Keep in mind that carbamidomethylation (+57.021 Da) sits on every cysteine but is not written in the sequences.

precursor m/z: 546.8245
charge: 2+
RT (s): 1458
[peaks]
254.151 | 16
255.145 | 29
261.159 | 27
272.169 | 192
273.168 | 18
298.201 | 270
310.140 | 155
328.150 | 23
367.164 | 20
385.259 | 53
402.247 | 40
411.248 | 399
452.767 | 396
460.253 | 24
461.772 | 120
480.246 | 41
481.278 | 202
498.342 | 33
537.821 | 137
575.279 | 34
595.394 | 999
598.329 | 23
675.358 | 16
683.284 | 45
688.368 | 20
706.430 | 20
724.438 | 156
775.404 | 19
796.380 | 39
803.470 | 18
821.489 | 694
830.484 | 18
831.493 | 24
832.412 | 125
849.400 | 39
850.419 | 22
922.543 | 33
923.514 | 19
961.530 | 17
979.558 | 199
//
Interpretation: IGTPEPLLPR, 99%
Mods: none
Elemental formula: C50H85N13O14
Calculated monoisotopic mass: 1091.6339 Da
Precursor error: +0.5 ppm
Cleavages seen: 7 of 9
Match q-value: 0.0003
Protein: Methionine--tRNA ligase (metG, Q1D8K2)
Residues: 530-539
Protein's organism: Myxococcus xanthus
Measured neutral mass: 1091.634 Da
Order not shown by the fragments: L8-R10
Identified fragments: 595.394: y5; 411.248: y7^2+; 452.767: y8-H2O^2+; 298.201: y5^2+; 481.278: y9-H2O^2+; 979.558: y9; 724.438: y6; 310.140: int. TPE-H2O; 537.821: p-H2O^2+; 461.772: y8^2+; 385.259: y3; 480.246: b5-H2O; 402.247: y7-H2O^2+; 498.342: y4; 922.543: y8; 255.145: y2-NH3; 328.150: int. TPE; 706.430: y6-H2O; 803.470: b8-H2O; 254.151: b3-H2O

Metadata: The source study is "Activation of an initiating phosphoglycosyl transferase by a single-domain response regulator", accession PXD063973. Organism(s): Myxococcus xanthus DK 1622. Conditions of this sample: strain: DK1622 background; material: cells. enzyme=trypsin. Precursors were fragmented using HCD; instrument: Orbitrap Exploris 480.